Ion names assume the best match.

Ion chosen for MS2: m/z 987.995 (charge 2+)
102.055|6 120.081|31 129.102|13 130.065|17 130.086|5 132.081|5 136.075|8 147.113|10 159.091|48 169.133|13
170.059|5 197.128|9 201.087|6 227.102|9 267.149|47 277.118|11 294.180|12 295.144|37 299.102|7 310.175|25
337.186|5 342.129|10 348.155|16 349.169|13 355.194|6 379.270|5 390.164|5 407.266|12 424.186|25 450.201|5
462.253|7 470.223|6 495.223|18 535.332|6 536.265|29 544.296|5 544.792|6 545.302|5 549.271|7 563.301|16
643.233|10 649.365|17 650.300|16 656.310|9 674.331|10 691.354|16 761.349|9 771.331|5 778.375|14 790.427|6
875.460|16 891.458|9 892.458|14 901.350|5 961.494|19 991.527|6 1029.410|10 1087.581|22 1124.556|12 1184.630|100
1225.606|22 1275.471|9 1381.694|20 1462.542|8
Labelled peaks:
102.055,imm. E
120.081,imm. F
129.102,y1-H2O
130.086,y1-NH3
136.075,imm. Y
147.113,y1
267.149,a2
295.144,b2
348.155,internal FEA
349.169,y3
424.186,b3
462.253,y4
495.223,b4
563.301,y5
674.331,y6-NH3
790.427,y7
961.494,y9
1124.556,y10
1225.606,y11
1381.694,y13
Best candidate: FFEAVGVTYGNVQTLSDK
Chance of being right: 0.99
Other contenders: none close
Mods: none
Calculated mass: 1973.9735 Da
Bond coverage: 12 of 17
Order taken from the database: G6-V7, G10-N11, V12-Q13, S16-D17

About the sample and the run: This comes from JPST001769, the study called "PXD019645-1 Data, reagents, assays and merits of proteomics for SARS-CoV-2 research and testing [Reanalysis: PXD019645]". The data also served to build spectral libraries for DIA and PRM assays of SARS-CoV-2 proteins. Protease: trypsin. Data acquired on Orbitrap Fusion Lumos.